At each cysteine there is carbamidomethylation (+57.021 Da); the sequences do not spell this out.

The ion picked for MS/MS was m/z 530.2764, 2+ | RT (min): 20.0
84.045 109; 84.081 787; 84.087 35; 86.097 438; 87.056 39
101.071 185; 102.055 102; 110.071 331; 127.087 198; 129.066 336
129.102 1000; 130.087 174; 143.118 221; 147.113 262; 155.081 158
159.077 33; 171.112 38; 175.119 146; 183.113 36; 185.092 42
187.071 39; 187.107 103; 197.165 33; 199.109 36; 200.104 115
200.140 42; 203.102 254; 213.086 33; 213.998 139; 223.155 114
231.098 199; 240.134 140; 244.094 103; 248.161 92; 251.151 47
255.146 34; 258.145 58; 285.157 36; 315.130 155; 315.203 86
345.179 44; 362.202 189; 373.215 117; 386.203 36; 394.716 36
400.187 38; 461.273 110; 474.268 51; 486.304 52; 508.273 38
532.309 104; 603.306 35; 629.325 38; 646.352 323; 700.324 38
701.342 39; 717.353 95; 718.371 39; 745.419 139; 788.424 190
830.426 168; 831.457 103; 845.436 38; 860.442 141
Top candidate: AGADVNAVNTK, almost certain
Modified residues: none
Monoisotopic mass: 1058.5356 Da
Backbone bonds with an ion: 9 of 10
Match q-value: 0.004
Protein match: Uncharacterized protein (DPMN_097146, A0A9D4LAK5)
Location: 42-52
Organism: Dreissena polymorpha
Explained peaks: 147.11 (y1); 248.16 (y2); 362.20 (y3); 461.27 (y4); 532.31 (y5); 646.35 (y6); 745.42 (y7); 373.22 (y7^2+); 860.44 (y8); 129.07 (b2); 200.10 (b3); 315.13 (b4); 129.10 (y1-H2O); 130.09 (y1-NH3); 345.18 (y3-NH3); 258.15 (y5-NH3^2+); 629.33 (y6-NH3); 101.07 (a2); 244.09 (int. GAD); 285.16 (int. VNA); 386.20 (int. AVNT); 84.08 (imm(K-NH3)); 87.06 (imm(N))

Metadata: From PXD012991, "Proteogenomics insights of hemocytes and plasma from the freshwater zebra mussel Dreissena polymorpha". Biological source: Dreissena polymorpha. The proteins were cleaved with trypsin. Mass spectrometer: Q Exactive.